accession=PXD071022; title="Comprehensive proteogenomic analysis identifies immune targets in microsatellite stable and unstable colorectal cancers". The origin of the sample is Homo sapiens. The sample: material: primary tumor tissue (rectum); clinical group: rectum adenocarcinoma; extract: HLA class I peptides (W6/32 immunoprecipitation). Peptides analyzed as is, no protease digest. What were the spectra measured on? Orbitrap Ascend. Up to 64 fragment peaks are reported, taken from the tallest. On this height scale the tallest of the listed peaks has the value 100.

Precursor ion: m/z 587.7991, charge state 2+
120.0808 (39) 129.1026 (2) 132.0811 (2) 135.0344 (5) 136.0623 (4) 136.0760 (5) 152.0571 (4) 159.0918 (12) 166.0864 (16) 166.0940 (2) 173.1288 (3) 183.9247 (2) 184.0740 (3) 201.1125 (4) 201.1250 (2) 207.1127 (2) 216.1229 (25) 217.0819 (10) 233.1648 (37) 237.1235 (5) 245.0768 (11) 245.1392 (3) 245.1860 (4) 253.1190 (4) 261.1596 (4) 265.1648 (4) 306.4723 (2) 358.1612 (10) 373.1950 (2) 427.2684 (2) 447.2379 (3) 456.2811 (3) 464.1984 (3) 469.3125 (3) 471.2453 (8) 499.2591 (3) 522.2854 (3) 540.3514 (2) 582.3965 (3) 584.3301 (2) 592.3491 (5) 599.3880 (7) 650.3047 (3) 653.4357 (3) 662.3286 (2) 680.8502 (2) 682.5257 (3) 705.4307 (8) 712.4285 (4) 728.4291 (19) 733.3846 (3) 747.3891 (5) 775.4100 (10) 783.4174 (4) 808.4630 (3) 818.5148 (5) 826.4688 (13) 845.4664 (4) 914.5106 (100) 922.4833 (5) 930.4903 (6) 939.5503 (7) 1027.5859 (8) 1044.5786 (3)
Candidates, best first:
1) RLNDYIFSF (confidence 95%)
Elemental formula: C56H79N13O15
Calculated monoisotopic mass: 1173.5819 Da
Mass error: +1.5 ppm
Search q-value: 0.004
Protein: Arginine--tRNA ligase, cytoplasmic (RARS1, P54136)
Position in protein: 512-520
Neutral mass: 1173.584 Da
Labelled peaks: immonium F = 120.0808 | immonium Y = 136.0760 | y1 = 166.0864 | y2 = 253.1190 | b4 = 499.2591 | b5 = 662.3286 | b6 = 775.4100 | b7 = 922.4833
Another precursor seems to contribute: DELLLKNIAF (2+, m/z 588.34): y2 = 237.1235 | b2 = 245.0768 | b3 = 358.1612 | b4 = 471.2453 | b5 = 584.3301 | y5 = 592.3491 | y6 = 705.4307 | b6 = 712.4285 | y7 = 818.5148 | b7 = 826.4688 | b8 = 939.5503